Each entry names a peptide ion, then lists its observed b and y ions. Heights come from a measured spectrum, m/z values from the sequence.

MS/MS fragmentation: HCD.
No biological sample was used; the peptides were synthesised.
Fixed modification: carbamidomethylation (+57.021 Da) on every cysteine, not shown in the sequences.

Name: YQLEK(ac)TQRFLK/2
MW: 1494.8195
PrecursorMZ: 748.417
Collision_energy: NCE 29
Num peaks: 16
147.113 31 y1+
260.197 7 y2+
292.129 98 b2+
405.213 26 b3+
534.256 6 b4+
545.288 23 b8++
602.856 56 y9++
666.885 33 y10++
691.425 8 y5+
792.473 28 y6+
962.578 34 y7+
1089.569 11 b8+
1091.621 65 y8+
1204.705 100 y9+
1236.637 13 b9+
1349.721 27 b10+

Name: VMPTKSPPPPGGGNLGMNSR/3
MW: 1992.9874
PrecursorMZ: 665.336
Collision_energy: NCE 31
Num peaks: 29
175.119 7 y1+
231.116 35 b2+
262.151 2 y2+
371.202 3 b7++
376.194 4 y3+
419.728 5 b8++
507.234 6 y4+
530.254 18 y11++
545.292 2 b11++
564.256 53 y5+
578.780 68 y12++
627.306 28 y13++
644.344 7 b6+
675.833 100 y14++
677.340 13 y6+
715.877 2 b15++
719.349 6 y15++
783.396 7 y16++
791.383 6 y7+
833.920 5 y17++
848.404 7 y8+
882.446 36 y18++
905.426 13 y9+
962.447 31 y10+
1059.500 93 y11+
1156.553 32 y12+
1253.606 20 y13+
1350.658 25 y14+
1437.690 10 y15+

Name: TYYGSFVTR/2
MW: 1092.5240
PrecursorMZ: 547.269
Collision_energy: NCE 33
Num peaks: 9
175.119 6 y1+
265.118 19 b2+
276.167 3 y2+
375.235 3 y3+
522.303 5 y4+
609.336 9 y5+
666.357 48 y6+
829.420 100 y7+
992.484 3 y8+

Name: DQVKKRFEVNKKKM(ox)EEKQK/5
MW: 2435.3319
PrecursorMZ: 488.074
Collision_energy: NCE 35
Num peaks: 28
147.113 62 y1+
202.137 4 y3++
244.093 100 b2+
266.658 27 y4++
275.171 13 y2+
343.161 8 b3+
355.530 8 y8+++
398.229 6 y9+++
403.266 15 y3+
404.697 4 y6++
451.764 6 b7++
458.261 69 b11+++
468.745 29 y7++
469.266 44 y11+++
500.960 12 b12+++
516.285 29 b8++
532.309 15 y4+
532.792 38 y8++
565.819 19 b9++
596.840 12 y9++
613.337 12 y14+++
622.841 17 b10++
635.684 17 b15+++
653.861 12 y10++
656.035 40 y15+++
686.888 13 b11++
698.733 17 y16+++
721.397 10 b17+++

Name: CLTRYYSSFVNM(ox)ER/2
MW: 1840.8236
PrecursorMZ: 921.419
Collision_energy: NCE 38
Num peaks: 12
175.119 100 y1+
274.122 50 b2+
304.162 22 y2+
375.170 22 b3+
531.271 33 b4+
694.334 17 b5+
857.397 22 b6+
944.429 17 b7+
985.441 6 y8+
1031.462 33 b8+
1178.530 44 b9+
1277.598 22 b10+

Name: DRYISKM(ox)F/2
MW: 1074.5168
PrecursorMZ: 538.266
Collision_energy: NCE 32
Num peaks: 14
166.086 6 y1+
272.135 4 b2+
313.122 18 y2+
382.208 2 b6++
435.199 3 b3+
441.217 3 y3+
455.726 12 b7++
480.752 6 y7++
528.249 2 y4+
548.283 15 b4+
635.315 20 b5+
763.410 100 b6+
804.396 1 y6+
910.445 1 b7+

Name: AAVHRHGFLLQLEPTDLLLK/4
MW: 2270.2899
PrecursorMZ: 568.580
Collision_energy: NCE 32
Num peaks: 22
147.113 3 y1+
242.150 3 b3+
260.197 3 y2+
373.281 4 y3+
400.250 23 y7++
438.733 12 b8++
486.365 4 y4+
495.275 42 b9++
535.310 2 b5+
551.817 47 b10++
601.392 4 y5+
615.846 100 b11++
672.388 23 b12++
702.440 8 y6+
729.390 1 b7+
736.910 7 b13++
799.492 61 y7+
876.459 2 b8+
928.535 3 y8+
989.543 2 b9+
1041.619 2 y9+
1102.627 3 b10+

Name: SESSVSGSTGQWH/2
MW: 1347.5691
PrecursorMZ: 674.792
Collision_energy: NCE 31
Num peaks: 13
156.077 59 y1+
217.082 33 b2+
304.114 9 b3+
342.156 25 y2+
391.146 4 b4+
527.236 13 y4+
628.284 15 y5+
715.316 9 y6+
772.337 38 y7+
859.369 100 y8+
958.438 14 y9+
1045.470 15 y10+
1132.502 10 y11+

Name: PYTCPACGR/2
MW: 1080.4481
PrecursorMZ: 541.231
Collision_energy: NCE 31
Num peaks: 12
175.119 2 y1+
261.123 31 b2+
280.634 2 y5++
360.649 5 y6++
362.171 12 b3+
392.171 3 y3+
463.208 4 y4+
522.202 4 b4+
560.261 69 y5+
720.292 34 y6+
821.339 100 y7+
984.403 35 y8+

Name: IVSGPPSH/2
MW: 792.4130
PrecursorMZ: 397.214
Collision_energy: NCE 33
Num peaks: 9
156.077 32 y1+
213.160 24 b2+
219.111 4 y4++
243.109 8 y2+
340.162 42 y3+
437.214 100 y4+
494.236 23 y5+
581.268 83 y6+
680.336 13 y7+

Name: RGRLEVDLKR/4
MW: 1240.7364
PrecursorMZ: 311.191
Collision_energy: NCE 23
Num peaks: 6
175.119 5 y1+
208.653 58 y3++
303.214 18 y2+
306.682 6 b5++
356.217 2 b6++
413.730 100 b7++

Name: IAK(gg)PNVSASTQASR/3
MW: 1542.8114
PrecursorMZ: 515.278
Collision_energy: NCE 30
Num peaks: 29
175.119 8 y1+
185.128 19 b2+
231.127 2 y4++
262.151 8 y2+
281.651 7 y5++
319.685 4 b5++
325.167 4 y6++
333.188 26 y3+
369.219 9 b6++
412.735 8 b7++
427.266 35 b3+
448.253 2 b8++
461.247 39 y4+
524.319 1 b4+
559.283 9 y11++
562.294 45 y5+
638.362 22 b5+
649.326 100 y6+
680.352 19 y12++
685.357 2 b13++
715.871 4 y13++
720.363 81 y7+
737.430 22 b6+
807.396 71 y8+
824.462 6 b7+
895.500 6 b8+
906.464 5 y9+
1020.507 3 y10+
1117.560 12 y11+

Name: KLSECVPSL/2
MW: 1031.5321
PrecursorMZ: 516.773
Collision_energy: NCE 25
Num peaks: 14
132.102 12 y1+
219.134 5 y2+
242.186 2 b2+
309.649 2 b5++
316.187 95 y3+
329.218 1 b3+
359.184 3 b6++
407.710 5 b7++
415.255 3 y4+
451.226 4 b8++
458.261 2 b4+
618.292 7 b5+
717.360 100 b6+
901.445 18 b8+

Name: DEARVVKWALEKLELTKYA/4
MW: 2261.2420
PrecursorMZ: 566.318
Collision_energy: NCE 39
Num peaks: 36
236.611 10 b4++
245.077 31 b2+
253.118 75 y2+
286.145 5 b5++
316.114 5 b3+
381.213 40 y3+
419.239 35 y7++
472.215 53 b4+
482.261 27 y4+
492.767 33 b8++
528.285 20 b9++
547.808 5 y9++
556.642 4 b14+++
571.283 66 b5+
584.827 7 b10++
595.345 34 y5+
604.350 12 y10++
639.869 18 y11++
649.349 13 b11++
670.352 100 b6+
713.396 19 b12++
724.388 22 y6+
732.909 8 y12++
769.938 8 b13++
798.447 93 b7+
834.459 10 b14++
837.472 9 y7+
891.001 4 b15++
941.525 3 b16++
965.567 5 y8+
984.526 6 b8+
1005.573 4 b17++
1055.563 6 b9+
1094.609 4 y9+
1168.647 4 b10+
1297.690 5 b11+